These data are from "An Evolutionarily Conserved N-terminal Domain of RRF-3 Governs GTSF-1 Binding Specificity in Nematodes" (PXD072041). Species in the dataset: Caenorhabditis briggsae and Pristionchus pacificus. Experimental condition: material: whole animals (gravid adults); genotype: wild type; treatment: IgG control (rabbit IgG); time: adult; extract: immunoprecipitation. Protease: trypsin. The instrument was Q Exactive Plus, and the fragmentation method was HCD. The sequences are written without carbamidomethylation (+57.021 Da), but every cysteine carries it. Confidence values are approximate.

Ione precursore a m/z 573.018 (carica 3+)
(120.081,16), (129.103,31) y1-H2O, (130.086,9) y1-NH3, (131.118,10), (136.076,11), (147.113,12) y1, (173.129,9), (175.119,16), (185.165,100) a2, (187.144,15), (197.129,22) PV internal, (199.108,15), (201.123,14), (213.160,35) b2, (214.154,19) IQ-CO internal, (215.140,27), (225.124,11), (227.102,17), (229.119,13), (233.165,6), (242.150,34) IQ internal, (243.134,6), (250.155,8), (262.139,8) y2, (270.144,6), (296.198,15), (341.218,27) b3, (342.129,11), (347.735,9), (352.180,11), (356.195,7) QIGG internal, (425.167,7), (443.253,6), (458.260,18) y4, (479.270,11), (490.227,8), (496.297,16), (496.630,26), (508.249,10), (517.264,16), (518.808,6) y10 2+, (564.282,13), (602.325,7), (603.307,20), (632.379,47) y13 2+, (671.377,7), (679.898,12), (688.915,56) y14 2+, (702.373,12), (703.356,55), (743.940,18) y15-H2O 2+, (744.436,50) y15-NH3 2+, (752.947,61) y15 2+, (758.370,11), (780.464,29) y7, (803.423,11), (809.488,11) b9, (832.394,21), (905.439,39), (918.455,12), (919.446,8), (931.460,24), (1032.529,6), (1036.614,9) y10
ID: VIQIGGIGAKPPKPVDK (0.99)
Mods: none
Calculated mass: 1716.0298 Da
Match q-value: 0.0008
Protein: glucuronosyltransferase (WBGene00104261, A0A2A6CW86)
Precursor neutral mass: 1716.032 Da
Order taken from the database: V1-I2, G5-I7, G8-A9, P11-K13, P14-V15